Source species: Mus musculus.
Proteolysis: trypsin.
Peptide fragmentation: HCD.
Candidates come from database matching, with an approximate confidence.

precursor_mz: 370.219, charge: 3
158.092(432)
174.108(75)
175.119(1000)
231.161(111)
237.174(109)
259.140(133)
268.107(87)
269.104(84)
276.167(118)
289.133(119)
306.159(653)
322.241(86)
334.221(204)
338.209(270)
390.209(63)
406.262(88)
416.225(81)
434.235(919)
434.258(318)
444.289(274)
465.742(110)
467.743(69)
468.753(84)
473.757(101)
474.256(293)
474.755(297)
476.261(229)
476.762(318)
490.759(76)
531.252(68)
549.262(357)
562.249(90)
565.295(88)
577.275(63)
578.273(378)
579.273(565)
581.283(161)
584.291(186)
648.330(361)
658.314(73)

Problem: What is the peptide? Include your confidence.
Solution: [TMTpro]-RVDGTTR (confidence 0.98)

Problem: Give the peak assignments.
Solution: 158.092 y1-17, 175.119 y1, 231.161 b1^2, 259.140 y2-17, 276.167 y2, 338.209 b3^2, 416.225 y4-18, 434.235 y4, 531.252 y5-18, 549.262 y5, 648.330 y6

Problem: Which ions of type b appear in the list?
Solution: b1 and b3.

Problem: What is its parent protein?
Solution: Actin-binding protein WASF3 (Wasf3, Q8VHI6), residues 184 to 190.